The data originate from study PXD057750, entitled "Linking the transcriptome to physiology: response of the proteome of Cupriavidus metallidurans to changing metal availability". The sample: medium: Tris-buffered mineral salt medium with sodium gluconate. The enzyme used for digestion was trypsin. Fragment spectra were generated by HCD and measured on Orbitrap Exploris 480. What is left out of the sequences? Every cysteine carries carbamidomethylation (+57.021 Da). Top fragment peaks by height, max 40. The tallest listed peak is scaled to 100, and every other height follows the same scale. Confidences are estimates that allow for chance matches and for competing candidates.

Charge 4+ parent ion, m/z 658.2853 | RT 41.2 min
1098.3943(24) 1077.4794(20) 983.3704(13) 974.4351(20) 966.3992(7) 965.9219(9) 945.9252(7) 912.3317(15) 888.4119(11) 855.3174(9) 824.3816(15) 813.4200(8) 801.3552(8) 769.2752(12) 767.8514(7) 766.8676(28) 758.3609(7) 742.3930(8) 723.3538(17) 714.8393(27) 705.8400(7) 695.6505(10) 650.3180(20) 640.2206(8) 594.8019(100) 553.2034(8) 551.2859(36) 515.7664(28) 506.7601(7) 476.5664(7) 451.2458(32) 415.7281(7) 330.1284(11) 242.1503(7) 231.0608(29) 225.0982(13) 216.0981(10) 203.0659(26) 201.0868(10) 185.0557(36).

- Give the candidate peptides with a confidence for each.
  {"DDVESHGDGADSQESAEAAAEEVRR": "99%"}

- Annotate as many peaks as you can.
  m/z 415.7281: y7²⁺
m/z 451.2458: y8²⁺
m/z 515.7664: y9²⁺
m/z 551.2859: y10²⁺
m/z 594.8019: y11²⁺
m/z 723.3538: y13²⁺
m/z 766.8676: y14²⁺
m/z 824.3816: y15²⁺
m/z 888.4119: y17²⁺
m/z 945.9252: y18²⁺
m/z 974.4351: y19²⁺
m/z 695.6505: y20³⁺
m/z 231.0608: b2
m/z 330.1284: b3
m/z 855.3174: b8
m/z 912.3317: b9
m/z 983.3704: b10
m/z 1098.3943: b11
m/z 813.4200: y7-NH3
m/z 506.7601: y9-H2O²⁺
m/z 650.3180: y12-H2O²⁺
m/z 714.8393: y13-NH3²⁺
m/z 758.3609: y14-NH3²⁺
m/z 965.9219: y19-NH3²⁺
m/z 1077.4794: y21-H2O²⁺
m/z 203.0659: a2
m/z 201.0868: internal-AE
m/z 216.0981: internal-SQ
m/z 225.0982: internal-SH

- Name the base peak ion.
  The ion y11²⁺ gives the peak at m/z 594.8019; it corresponds to the last 11 residues (SAEAAAEEVRR), charge 2+.

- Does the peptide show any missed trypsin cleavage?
  Yes, 1; the enzyme did not cut after R24.